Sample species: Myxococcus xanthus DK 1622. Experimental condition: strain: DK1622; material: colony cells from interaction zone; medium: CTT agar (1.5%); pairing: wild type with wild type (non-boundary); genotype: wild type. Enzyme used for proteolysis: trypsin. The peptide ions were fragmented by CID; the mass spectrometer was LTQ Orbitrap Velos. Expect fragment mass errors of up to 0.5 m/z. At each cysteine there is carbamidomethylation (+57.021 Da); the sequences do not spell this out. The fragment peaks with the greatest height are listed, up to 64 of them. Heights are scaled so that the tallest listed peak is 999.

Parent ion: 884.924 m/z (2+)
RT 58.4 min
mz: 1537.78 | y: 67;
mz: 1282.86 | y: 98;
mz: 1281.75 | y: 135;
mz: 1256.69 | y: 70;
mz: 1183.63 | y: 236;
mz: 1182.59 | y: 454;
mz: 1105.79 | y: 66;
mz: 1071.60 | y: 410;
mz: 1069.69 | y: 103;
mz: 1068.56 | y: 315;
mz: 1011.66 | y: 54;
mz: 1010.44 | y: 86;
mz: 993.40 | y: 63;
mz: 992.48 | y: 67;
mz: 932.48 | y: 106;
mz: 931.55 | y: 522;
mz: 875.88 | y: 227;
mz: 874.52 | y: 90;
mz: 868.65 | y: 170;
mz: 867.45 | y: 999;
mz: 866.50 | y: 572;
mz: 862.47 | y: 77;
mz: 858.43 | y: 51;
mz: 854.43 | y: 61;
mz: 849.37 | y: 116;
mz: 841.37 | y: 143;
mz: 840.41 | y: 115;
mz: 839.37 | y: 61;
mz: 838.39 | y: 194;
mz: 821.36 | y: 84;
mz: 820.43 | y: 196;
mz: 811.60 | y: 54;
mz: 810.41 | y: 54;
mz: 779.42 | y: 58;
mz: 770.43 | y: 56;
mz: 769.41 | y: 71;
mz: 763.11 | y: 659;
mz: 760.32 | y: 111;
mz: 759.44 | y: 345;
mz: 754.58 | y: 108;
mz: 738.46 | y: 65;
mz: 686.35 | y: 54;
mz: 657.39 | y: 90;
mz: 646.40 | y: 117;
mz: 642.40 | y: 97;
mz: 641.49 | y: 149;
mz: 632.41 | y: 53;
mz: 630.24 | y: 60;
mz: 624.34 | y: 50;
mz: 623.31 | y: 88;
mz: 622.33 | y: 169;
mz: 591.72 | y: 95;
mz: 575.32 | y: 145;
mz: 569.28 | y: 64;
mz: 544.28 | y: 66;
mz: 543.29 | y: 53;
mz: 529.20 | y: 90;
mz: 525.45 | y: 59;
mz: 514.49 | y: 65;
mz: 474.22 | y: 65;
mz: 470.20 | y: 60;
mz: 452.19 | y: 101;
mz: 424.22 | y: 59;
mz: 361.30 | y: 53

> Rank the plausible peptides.
EDGSVVNHGDLATLEGR (very high)

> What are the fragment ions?
361.30 → y3
470.20 → b5-H2O
474.22 → y4
569.28 → b6-H2O
575.32 → y5
591.72 → y11++
632.41 → y12-H2O++
641.49 → y12++
646.40 → y6
759.44 → y7
760.32 → y7 iso1
763.11 → y15++
769.41 → b15++
810.41 → a8
820.43 → b8-H2O or y16++
838.39 → b8
839.37 → b8 iso1
867.45 → a9
874.52 → y8
875.88 → prec-H2O++
931.55 → y9
932.48 → y9 iso1
992.48 → b10-H2O
1010.44 → b10
1068.56 → y10
1069.69 → y10 iso1
1182.59 → y11
1183.63 → y11 iso1
1281.75 → y12
1282.86 → y12 iso1
1537.78 → b15

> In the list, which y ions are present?
y3, y4, y5, y6, y7, y8, y9, y10, y11, y12 and y15.

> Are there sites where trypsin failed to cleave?
No site was missed.

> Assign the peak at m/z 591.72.
m/z: 591.72 | Ion: y11++ | Description: the last 11 residues (NHGDLATLEGR), charge 2+